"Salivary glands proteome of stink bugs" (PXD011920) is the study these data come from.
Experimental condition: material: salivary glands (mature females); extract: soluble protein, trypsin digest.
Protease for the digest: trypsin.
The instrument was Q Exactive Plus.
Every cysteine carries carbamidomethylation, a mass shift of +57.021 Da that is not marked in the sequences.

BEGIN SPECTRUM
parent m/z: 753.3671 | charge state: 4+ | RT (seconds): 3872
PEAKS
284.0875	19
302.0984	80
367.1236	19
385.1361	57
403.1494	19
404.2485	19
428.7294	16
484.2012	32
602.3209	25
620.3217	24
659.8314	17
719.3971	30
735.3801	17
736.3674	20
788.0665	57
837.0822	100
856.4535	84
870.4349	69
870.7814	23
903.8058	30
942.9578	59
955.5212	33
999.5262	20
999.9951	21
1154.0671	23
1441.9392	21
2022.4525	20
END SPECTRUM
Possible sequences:
  DGETVFGVAHIFASFNDTFVHVTDLSGK [fairly confident]
Mods: none; Chemical formula: C137H200N34O43; Theoretical neutral mass: 3009.4509 Da; Matched intensity: 73%; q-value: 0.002; Stretches of unproven order: D1-E3, G7-I11, F12-N16, T18-F19, T23-D24, L25-K28
Peak assignments: [(837.08, "y23+++"), (856.45, "y8"), (302.10, "b3"), (942.96, "y17++"), (385.14, "b4-H2O"), (788.07, "y22+++"), (955.52, "y9"), (484.20, "b5-H2O"), (719.40, "y7"), (903.81, "y25+++"), (602.32, "y11++"), (620.32, "y6"), (284.09, "b3-H2O"), (404.25, "y4"), (403.15, "b4"), (659.83, "y12++"), (428.73, "y8++")]